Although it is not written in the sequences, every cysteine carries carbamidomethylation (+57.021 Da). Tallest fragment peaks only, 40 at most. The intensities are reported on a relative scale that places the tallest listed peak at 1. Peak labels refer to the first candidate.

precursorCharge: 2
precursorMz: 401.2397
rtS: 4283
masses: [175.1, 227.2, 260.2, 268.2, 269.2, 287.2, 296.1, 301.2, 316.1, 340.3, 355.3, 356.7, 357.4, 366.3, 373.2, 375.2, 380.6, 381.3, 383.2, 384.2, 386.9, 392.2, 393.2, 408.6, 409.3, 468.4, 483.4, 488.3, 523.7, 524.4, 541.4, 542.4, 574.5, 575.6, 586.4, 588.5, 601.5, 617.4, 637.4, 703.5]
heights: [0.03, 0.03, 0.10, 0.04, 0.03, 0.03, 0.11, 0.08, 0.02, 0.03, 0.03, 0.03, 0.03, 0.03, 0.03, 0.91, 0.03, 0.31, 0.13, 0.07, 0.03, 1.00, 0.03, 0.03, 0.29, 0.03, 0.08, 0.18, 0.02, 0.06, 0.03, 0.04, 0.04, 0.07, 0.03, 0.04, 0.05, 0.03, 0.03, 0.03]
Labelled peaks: 392.2 [precursor-H2O 2+] | 375.2 [y3] | 409.3 [b4-H2O] | 488.3 [y4] | 296.1 [b3-H2O] | 260.2 [y2] | 301.2 [y5 2+] | 601.5 [y5] | 542.4 [b5] | 637.4 [b6-H2O]
Candidates:
1. EALIDLK (prob. 0.98)
Precursor mass error: +0.6 ppm
Explained intensity: 66%
Backbone bonds with an ion: 4 of 6
Source protein: Haloacid dehalogenase-like hydrolase (NWMN_0517, A0A0H3K6G3)
Location: 106-112
Precursor neutral mass: 800.465 Da
Residues the ladder does not order: E1-A2, L6-K7

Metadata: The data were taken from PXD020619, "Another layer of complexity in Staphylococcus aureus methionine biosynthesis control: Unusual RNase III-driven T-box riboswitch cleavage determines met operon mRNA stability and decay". This one is from Staphylococcus aureus subsp. aureus str. Newman. The proteins underwent trypsin digestion. Note that fragmentation was by CID. Expect fragment mass errors of up to 0.5 m/z.